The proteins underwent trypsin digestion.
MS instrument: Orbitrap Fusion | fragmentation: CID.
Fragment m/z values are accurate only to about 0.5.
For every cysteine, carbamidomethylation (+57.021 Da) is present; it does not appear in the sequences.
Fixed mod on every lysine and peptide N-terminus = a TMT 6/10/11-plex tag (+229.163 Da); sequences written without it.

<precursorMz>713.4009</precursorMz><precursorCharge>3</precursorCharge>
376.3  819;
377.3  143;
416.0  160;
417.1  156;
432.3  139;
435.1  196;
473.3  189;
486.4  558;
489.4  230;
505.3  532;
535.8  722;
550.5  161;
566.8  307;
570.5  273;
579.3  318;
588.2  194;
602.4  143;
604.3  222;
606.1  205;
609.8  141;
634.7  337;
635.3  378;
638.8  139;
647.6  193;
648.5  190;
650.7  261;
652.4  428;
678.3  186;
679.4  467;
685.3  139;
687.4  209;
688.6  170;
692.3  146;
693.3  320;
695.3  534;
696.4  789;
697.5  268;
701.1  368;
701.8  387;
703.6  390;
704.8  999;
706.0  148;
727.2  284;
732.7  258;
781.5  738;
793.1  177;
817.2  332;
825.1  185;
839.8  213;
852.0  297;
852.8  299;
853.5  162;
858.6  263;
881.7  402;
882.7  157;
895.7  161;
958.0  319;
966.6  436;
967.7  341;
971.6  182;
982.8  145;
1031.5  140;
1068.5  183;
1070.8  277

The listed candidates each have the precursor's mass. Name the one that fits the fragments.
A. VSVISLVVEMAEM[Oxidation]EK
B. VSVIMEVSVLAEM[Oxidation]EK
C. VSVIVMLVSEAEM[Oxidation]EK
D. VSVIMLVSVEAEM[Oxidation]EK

Answer: C (VSVIVMLVSEAEM[Oxidation]EK). b and y ions matched: 7 for A, 6 for B, 12 for C and 7 for D.

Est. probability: 99%
Labelled peaks: 376.3 (y1), 505.3 (y2), 652.4 (y3), 781.5 (y4), 1068.5 (y7), 858.6 (b6), 971.6 (b7), 486.4 (b7 2+), 1070.8 (b8), 535.8 (b8 2+), 579.3 (b9 2+), 679.4 (b11 2+), 570.5 (b9-H2O 2+), 377.3 (y1 M+1)